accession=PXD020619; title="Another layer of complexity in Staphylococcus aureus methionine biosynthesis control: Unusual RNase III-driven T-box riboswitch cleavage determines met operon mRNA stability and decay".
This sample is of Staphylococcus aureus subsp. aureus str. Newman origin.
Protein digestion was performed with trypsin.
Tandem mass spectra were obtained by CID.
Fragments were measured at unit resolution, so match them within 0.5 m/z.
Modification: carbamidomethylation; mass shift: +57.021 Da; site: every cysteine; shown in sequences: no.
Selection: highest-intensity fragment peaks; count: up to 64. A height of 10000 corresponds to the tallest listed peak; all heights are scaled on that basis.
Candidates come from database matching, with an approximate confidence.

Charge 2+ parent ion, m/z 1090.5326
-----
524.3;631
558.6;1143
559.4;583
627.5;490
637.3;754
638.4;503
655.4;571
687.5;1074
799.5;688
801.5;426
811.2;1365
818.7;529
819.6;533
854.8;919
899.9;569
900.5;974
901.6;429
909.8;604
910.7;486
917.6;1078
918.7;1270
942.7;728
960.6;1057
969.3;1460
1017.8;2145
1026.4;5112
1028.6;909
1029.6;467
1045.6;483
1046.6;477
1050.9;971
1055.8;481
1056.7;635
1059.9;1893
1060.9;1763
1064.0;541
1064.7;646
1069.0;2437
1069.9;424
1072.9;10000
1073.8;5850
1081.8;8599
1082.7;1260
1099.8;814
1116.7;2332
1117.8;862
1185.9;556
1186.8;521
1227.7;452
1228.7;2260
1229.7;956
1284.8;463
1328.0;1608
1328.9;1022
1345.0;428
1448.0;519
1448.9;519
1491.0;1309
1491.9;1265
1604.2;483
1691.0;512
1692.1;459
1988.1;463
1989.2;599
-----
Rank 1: ENTQSLYVEAQTEEQVRR (0.99)
Elemental formula: C90H146N28O35
Monoisotopic mass: 2179.0505 Da
Precursor mass error: +0.0 ppm
Explained intensity: 48%
Cleavages seen: 10 of 17
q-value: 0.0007
Source protein: DNA-directed RNA polymerase subunit epsilon (rpoY, Q931U1)
Species: Staphylococcus aureus
Observed mass: 2179.051 Da
Identified fragments:
558.6,y4
687.5,y5 +E
917.6,y7 +TE
1045.6,y8 +Q
1116.7,y9 +A
1345.0,y11 +VE
811.2,y13++ +LY
854.8,y14++ +S
969.3,y16++ +TQ
1026.4,y17++ +N
1064.7,b9
799.5,y6-NH3
900.5,y7-NH3
1028.6,y8-NH3
1227.7,y10-H2O
1228.7,y10-NH3
1491.0,y12-NH3
1691.0,y14-NH3
655.4,b6-H2O
819.6,b7-NH3
1988.1,b17-H2O
918.7,y15++ or b8-NH3
1081.8,prec-H2O++
901.6,y7-NH3 isotope
1029.6,y8-NH3 isotope
1117.8,y9 isotope
1229.7,y10-NH3 isotope
1491.9,y12-NH3 isotope
1692.1,y14-NH3 isotope
1989.2,b17-H2O isotope